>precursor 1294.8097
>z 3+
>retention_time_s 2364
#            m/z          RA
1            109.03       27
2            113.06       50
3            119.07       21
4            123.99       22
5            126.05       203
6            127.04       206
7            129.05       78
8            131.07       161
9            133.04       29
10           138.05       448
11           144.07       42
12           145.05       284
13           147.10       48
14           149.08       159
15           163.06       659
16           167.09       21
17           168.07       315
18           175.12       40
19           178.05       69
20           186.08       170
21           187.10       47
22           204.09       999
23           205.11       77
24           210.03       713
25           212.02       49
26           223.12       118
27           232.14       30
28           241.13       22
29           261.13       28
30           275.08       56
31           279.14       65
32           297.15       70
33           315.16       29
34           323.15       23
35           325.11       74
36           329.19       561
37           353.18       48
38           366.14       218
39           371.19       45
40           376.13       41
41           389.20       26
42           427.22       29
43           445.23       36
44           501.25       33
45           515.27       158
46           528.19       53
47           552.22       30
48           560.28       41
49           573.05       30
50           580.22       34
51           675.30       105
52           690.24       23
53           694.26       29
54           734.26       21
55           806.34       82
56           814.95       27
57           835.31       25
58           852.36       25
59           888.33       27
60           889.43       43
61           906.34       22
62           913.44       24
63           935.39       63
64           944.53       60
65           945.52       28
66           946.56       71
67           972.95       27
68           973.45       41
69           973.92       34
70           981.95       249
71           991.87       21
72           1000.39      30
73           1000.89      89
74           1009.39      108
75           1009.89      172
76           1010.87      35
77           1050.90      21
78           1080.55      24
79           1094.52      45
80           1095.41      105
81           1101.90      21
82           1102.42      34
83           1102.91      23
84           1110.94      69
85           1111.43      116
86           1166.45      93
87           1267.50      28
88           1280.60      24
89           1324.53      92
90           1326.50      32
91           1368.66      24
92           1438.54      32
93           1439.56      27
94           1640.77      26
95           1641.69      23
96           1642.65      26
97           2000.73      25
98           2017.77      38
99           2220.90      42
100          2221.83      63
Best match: C(+57.02)NTGFN(+1864.63)GTAC(+57.02)EMC(+57.02)WPGR
ID confidence: 90%
Modifications: carbamidomethylation on C1, an N-glycan of composition HexNAc2Hex9 on N6, carbamidomethylation on C10 and carbamidomethylation on C13
Formula: C151H236N28O82S4
Calculated mass: 3881.4041 Da
Error: +0.8 ppm
Explained intensity: 48%
From protein: Stabilin-2 (STAB2, Q8WWQ8)
Protein's organism: Homo sapiens
Precursor neutral mass: 3881.407 Da
Residues the ladder does not order: C1-N2, G4-F5
Interpreted peaks:
m/z 133.04: a1
m/z 138.05: ox HexNAc fragment
m/z 144.07: ox HexNAc fragment
m/z 168.07: ox HexNAc-2H2O
m/z 175.12: y1
m/z 186.08: ox HexNAc-H2O
m/z 204.09: ox HexNAc
m/z 232.14: y2
m/z 275.08: b2
m/z 329.19: y3
m/z 366.14: ox HexHexNAc
m/z 376.13: b3
m/z 515.27: y4
m/z 528.19: ox Hex2HexNAc
m/z 552.22: a5
m/z 580.22: b5
m/z 675.30: y5
m/z 694.26: b6
m/z 734.26: b7-NH3
m/z 806.34: y6
m/z 835.31: b8-NH3
m/z 906.34: b9-NH3
m/z 935.39: y7
m/z 1009.39: Y0²⁺
m/z 1009.89: Y0²⁺ isotope
m/z 1095.41: y8
m/z 1110.94: Y1²⁺
m/z 1111.43: Y1²⁺ isotope
m/z 1166.45: y9
m/z 1267.50: y10
m/z 1324.53: y11
m/z 1438.54: y12
m/z 1642.65: y14
m/z 2017.77: Y0

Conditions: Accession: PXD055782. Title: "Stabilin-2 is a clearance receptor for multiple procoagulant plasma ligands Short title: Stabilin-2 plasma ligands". The sample derives from Homo sapiens. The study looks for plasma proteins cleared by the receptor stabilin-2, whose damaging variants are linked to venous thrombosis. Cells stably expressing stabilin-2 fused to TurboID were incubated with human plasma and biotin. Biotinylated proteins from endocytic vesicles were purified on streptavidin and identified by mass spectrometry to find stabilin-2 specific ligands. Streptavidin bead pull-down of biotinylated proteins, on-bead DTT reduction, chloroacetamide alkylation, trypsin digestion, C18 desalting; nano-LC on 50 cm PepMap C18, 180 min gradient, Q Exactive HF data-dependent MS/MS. Protein digestion was performed with trypsin. The data were collected using HCD fragmentation.